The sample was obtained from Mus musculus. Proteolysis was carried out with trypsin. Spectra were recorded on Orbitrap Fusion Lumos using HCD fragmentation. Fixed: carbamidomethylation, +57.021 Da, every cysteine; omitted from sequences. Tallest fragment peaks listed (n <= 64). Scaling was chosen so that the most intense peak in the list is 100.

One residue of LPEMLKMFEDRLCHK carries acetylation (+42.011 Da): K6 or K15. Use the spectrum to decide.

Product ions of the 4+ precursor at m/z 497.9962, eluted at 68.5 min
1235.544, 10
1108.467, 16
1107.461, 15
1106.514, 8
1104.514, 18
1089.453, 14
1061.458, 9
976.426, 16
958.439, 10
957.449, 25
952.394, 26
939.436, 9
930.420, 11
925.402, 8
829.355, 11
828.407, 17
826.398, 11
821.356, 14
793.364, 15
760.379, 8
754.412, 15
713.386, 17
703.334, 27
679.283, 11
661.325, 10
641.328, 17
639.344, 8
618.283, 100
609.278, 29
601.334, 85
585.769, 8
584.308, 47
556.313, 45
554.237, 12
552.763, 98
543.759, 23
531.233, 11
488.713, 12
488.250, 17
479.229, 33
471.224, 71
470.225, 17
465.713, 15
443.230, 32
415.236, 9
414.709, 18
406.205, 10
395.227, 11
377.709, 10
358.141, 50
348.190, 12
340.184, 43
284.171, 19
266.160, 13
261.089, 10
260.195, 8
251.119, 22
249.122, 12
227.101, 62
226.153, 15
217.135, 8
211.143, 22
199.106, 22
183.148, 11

So it is K6: LPEMLK(ac)MFEDRLCHK. When tested against y7++ at 479.229, y8++ at 552.763 and y9++ at 618.283, the placement at K6 holds and the placement at K15 does not.

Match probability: 0.85
Not ruled out: PLEMLK(ac)MFEDRLCHK [0.05]
Identified fragments for the first candidate: a2+ (183.148), PE-CO internal (199.106), b2+ (211.143), PE internal (227.101), EM internal (261.089), y2-H2O+ (266.160), y2+ (284.171), b3+ (340.184), PEM internal (358.141), b6++ (377.709), y6++ (414.709), MLK(ac) internal (415.236), b7++ (443.230), y7-H2O++ (470.225), b4+ (471.224), y7++ (479.229), y8-H2O++ (543.759), y8++ (552.763), a5+ (556.313), b5+ (584.308), y9-H2O++ (609.278), y9++ (618.283), PEMLK(ac) internal (641.328), y10++ (703.334), y5+ (713.386), b6+ (754.412), y6+ (828.407), y7-H2O+ (939.436), y7+ (957.449), y8+ (1104.514)